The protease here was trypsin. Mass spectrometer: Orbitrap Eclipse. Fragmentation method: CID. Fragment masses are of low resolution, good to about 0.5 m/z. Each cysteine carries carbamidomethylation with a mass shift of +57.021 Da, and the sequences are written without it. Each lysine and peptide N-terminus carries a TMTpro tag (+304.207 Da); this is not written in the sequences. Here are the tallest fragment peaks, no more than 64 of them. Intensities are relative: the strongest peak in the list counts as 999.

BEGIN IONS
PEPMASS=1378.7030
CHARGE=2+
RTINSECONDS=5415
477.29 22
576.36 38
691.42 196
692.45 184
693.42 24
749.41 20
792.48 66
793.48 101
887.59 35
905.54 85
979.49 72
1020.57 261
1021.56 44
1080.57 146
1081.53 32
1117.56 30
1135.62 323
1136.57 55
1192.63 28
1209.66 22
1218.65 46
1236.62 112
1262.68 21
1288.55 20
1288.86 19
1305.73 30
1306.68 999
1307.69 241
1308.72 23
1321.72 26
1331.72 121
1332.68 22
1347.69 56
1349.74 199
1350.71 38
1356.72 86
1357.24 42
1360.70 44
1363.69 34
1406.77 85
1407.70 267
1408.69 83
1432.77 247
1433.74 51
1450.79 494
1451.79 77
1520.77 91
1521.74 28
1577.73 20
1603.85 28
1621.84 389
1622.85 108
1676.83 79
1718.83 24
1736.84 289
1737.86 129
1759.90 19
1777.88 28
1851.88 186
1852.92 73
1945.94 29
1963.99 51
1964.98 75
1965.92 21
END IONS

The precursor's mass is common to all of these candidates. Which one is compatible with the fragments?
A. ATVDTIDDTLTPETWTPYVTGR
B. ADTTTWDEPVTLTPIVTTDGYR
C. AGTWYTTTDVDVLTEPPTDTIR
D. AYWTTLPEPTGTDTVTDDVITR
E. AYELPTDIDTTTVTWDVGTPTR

A; ATVDTIDDTLTPETWTPYVTGR.

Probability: 99%
Annotation: 477.29 [b_2]; 576.36 [b_3]; 691.42 [b_4]; 792.48 [b_5]; 793.48 [y_7]; 887.59 [b_6-18]; 905.54 [b_6]; 979.49 [y_8]; 1020.57 [b_7]; 1021.56 [b_7+i]; 1080.57 [y_9]; 1081.53 [y_9+i]; 1117.56 [b_8-18]; 1135.62 [b_8]; 1136.57 [b_8+i]; 1192.63 [y_10-17]; 1209.66 [y_10]; 1218.65 [b_9-18]; 1236.62 [b_9]; 1306.68 [y_11]; 1307.69 [y_11+i]; 1321.72 [a_10]; 1331.72 [b_10-18]; 1349.74 [b_10]; 1350.71 [b_10+i]; 1407.70 [y_12]; 1408.69 [y_12+i]; 1432.77 [b_11-18]; 1433.74 [b_11-18+i]; 1450.79 [b_11]; 1451.79 [b_11+i]; 1520.77 [y_13]; 1521.74 [y_13+i]; 1603.85 [y_14-18]; 1621.84 [y_14]; 1622.85 [y_14+i]; 1676.83 [b_13]; 1718.83 [y_15-18]; 1736.84 [y_15]; 1737.86 [y_15+i]; 1759.90 [b_14-18]; 1777.88 [b_14]; 1851.88 [y_16]; 1852.92 [y_16+i]; 1945.94 [b_15-18]; 1963.99 [b_15]; 1964.98 [y_17]; 1965.92 [y_17+i]